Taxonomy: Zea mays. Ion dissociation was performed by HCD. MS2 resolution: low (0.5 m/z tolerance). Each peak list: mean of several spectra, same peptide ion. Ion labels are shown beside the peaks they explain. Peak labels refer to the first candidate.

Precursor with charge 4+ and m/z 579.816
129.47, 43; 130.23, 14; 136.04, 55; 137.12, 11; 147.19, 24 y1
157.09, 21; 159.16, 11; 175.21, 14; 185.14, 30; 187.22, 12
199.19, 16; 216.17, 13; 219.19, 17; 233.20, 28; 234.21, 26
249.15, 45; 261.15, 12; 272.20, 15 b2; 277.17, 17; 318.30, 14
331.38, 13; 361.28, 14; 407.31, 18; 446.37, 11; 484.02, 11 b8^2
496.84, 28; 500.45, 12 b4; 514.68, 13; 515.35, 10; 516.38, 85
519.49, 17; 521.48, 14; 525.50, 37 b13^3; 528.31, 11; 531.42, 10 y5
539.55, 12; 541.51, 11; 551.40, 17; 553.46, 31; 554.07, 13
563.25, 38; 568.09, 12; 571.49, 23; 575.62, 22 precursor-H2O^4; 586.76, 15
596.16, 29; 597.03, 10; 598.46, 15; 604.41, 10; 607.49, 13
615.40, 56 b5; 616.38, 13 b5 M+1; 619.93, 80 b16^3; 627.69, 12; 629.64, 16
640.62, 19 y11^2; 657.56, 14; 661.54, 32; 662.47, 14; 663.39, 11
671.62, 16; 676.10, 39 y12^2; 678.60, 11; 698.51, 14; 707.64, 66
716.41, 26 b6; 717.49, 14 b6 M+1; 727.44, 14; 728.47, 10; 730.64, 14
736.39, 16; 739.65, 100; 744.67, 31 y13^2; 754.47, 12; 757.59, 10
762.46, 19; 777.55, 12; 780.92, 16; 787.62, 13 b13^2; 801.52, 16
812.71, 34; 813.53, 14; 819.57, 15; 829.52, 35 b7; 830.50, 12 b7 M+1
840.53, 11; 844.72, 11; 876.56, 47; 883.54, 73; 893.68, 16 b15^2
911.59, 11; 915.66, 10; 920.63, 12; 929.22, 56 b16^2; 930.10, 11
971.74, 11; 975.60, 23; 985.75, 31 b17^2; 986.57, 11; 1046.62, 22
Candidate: DRVEDTLHAHRNELVALLSK [99%]
PTMs: none
Chemical formula: C99H166N32O32
Monoisotopic mass: 2315.2346 Da